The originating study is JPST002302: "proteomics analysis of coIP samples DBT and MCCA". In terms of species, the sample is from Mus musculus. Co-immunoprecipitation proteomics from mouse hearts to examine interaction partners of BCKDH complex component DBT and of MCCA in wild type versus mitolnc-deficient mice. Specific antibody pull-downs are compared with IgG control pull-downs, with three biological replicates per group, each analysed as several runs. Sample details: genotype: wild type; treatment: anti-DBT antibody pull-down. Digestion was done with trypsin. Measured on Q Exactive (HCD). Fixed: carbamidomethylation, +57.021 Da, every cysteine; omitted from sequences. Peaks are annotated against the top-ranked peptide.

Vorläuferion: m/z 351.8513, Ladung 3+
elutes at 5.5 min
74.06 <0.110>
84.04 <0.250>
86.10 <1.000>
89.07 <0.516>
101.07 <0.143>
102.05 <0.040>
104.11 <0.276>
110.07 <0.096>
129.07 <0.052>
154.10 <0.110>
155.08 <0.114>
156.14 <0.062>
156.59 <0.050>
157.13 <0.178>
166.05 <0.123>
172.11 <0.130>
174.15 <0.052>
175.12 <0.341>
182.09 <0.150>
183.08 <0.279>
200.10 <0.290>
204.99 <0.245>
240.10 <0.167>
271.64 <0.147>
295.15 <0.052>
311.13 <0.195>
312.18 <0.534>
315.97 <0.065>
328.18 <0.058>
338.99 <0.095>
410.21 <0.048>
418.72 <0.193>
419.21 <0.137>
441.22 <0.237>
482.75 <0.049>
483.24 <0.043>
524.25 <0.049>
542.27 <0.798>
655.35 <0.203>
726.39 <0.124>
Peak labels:
| m/z | ion |
|---|---|
| 175.12 | y1 +R |
| 312.18 | y2 +H |
| 156.59 | y2 2+ |
| 441.22 | y3 +E |
| 542.27 | y4 +T |
| 271.64 | y4 2+ |
| 655.35 | y5 +I |
| 328.18 | y5 2+ |
| 726.39 | y6 +A |
| 200.10 | b2 +AQ |
| 295.15 | y2-NH3 |
| 524.25 | y4-H2O |
| 418.72 | y7-H2O 2+ |
| 419.21 | y7-NH3 2+ |
| 482.75 | y8-H2O 2+ |
| 483.24 | y8-NH3 2+ |
| 182.09 | b2-H2O |
| 183.08 | b2-NH3 |
| 311.13 | b3-NH3 |
| 172.11 | a2 |
| 74.06 | imm. T |
| 84.04 | imm. E-H2O |
| 86.10 | imm. L/I |
| 101.07 | imm. Q |
| 102.05 | imm. E |
| 110.07 | imm. H |
First choice: AQQAITEHR (prob. 0.99)
Chemical formula: C43H72N16O15; Monoisotopic mass: 1052.5363 Da; Matched intensity: 73%; Bond coverage: 7 of 8; Source protein: Small ribosomal subunit protein mS26 (Mrps26, Q80ZS3); Residues: 95-103; Neutral mass: 1052.532 Da; Stretches of unproven order: A1-Q2